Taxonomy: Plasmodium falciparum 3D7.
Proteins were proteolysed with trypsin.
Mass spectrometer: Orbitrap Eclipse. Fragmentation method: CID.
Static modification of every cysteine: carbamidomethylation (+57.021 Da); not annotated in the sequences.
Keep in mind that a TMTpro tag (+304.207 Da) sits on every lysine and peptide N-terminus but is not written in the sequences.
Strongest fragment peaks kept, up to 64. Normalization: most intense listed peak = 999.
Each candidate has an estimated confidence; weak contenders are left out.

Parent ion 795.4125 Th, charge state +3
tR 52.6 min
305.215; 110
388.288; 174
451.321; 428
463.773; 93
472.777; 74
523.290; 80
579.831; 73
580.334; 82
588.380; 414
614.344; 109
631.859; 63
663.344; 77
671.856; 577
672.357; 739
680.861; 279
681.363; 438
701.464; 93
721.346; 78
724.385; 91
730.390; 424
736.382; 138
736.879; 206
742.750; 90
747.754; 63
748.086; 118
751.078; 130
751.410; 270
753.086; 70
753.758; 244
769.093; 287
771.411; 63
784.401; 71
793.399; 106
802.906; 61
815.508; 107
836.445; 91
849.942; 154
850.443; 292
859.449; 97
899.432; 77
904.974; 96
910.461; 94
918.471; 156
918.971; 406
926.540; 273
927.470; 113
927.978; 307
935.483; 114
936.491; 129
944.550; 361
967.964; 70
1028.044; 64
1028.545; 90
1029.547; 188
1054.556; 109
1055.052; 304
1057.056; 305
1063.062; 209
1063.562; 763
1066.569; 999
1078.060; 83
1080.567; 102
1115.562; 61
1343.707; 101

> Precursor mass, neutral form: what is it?
It comes to 2383.216 Da, via (m/z − 1.00728) × 3.

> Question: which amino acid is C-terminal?
It is lysine (K).

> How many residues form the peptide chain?
14 amino acid residues.

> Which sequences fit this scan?
LNNNRELS[Phospho]DENLHK
Estimated probability: 0.99
Could also be: none close

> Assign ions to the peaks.
305.215 → whole tag
451.321 → y1
463.773 → y5-H2O 2+
472.777 → y5 2+
523.290 → b6 2+
579.831 → b7 2+
580.334 → b7 2+ iso1
588.380 → y2
614.344 → b8-H3PO4 2+
671.856 → b9-H3PO4 2+
672.357 → b9-H3PO4 2+ iso1
701.464 → y3
736.382 → b10-H3PO4 2+
736.879 → b10-H3PO4 2+ iso1
793.399 → b11-H3PO4 2+
815.508 → y4
849.942 → b12-H3PO4 2+
850.443 → b12-H3PO4 2+ iso1
918.471 → b13-H3PO4 2+
926.540 → y5-H2O
944.550 → y5
1028.545 → b6-NH3

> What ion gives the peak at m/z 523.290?
The ion at m/z 523.290 is b6 2+, corresponding to the first 6 residues (LNNNRE), charge 2+.

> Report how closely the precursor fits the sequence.
The m/z should be 795.4120 in theory, so the error is +0.6 ppm.

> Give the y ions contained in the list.
y1, y2, y3, y4 and y5.